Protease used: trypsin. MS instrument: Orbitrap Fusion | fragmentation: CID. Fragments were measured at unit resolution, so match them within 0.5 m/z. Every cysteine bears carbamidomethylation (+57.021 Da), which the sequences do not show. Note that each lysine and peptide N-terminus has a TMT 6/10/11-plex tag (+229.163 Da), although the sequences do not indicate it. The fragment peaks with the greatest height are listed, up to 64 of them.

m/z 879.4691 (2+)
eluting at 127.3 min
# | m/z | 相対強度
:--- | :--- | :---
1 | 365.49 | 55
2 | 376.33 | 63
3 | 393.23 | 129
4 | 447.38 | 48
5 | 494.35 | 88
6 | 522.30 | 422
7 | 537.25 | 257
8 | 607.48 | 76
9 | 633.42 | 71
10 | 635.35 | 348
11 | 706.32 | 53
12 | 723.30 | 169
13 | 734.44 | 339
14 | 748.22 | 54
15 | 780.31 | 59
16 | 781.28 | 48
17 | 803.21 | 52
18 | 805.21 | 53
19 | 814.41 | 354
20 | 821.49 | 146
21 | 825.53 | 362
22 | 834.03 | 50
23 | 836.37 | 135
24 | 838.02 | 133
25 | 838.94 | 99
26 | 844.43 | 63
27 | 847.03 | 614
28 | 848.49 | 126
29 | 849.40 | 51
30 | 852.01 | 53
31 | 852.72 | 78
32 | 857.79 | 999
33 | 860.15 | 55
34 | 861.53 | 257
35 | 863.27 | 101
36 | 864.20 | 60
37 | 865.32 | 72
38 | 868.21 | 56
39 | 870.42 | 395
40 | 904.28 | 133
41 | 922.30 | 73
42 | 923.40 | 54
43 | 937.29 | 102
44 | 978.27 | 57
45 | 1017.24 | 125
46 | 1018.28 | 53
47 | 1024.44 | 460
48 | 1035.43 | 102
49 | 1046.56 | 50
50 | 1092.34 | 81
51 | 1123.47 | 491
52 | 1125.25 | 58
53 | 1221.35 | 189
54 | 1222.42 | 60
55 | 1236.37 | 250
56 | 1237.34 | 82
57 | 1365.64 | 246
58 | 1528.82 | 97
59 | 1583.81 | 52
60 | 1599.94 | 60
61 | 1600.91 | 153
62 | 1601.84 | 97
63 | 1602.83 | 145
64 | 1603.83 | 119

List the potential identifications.
1. YEIVSTLGEGTFGR (confidence 0.99)

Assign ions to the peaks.
| m/z | ion |
|---|---|
| 1123.47 | y11 |
| 1024.44 | y10 |
| 522.30 | b2 |
| 870.42 | precursor-H2O²⁺ |
| 635.35 | b3 |
| 734.44 | b4 |
| 537.25 | y5 |
| 1365.64 | y13 |
| 723.30 | y7 |
| 821.49 | b5 |
| 836.37 | y8 |
| 393.23 | b1 |
| 1035.43 | b7 |
| 937.29 | y9 |
| 494.35 | a2 |
| 1583.81 | b13 |

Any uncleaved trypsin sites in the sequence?
Missed cleavages: none.